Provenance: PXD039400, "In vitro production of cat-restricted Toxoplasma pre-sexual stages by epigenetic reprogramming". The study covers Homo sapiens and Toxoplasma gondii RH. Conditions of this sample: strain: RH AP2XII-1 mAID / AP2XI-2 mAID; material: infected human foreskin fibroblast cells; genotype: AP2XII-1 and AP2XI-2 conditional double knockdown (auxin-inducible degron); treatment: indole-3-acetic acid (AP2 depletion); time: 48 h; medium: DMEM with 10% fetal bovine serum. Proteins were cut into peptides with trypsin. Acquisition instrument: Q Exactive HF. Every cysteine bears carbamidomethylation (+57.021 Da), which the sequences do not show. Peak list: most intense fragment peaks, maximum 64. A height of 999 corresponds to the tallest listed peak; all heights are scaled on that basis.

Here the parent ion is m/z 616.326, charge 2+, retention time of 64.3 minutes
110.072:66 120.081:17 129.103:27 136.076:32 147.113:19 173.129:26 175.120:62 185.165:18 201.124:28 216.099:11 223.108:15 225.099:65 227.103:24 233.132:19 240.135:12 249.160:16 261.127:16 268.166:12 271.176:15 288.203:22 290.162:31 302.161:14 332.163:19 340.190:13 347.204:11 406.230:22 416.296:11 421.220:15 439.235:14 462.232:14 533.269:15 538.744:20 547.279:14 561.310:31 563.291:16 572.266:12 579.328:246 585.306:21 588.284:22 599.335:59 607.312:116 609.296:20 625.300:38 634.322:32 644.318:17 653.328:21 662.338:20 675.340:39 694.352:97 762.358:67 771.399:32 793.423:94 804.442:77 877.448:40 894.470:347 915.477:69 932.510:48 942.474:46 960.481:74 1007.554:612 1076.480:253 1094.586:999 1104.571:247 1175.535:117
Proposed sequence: HSLTVDQYIR
Probability correct: 0.99
Formula: C54H86N16O17; Calculated monoisotopic mass: 1230.6357 Da; Share of listed intensity explained: 60%; Cleavages seen: 8 of 9; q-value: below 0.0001; Source protein: V-type proton ATPase subunit C (BN1205_100750, B6K9L7); Taxon: Toxoplasma gondii; Precursor neutral mass: 1230.637 Da; Residues the ladder does not order: Q7-Y8
Interpreted peaks: y1+ at 175.12; y2+ at 288.20; y4+ at 579.33; y5+ at 694.35; y6+ at 793.42; y7+ at 894.47; y8+ at 1007.55; y9+ at 1094.59; b2+ at 225.10; b4+ at 439.24; b6+ at 653.33; y2-NH3+ at 271.18; y7-NH3+ at 877.45; b4-H2O+ at 421.22; int SL-CO at 173.13; int SL at 201.12; immonium H at 110.07; immonium Y at 136.08
Looks chimeric with: M(+15.99)LAPEIVGQEHYDTAR, charge 3, m/z 615.97; its peaks: b2+ at 261.13; b3+ at 332.16; y3+ at 347.20; y4+ at 462.23; y5+ at 625.30; y6+ at 762.36; y9+ at 1076.48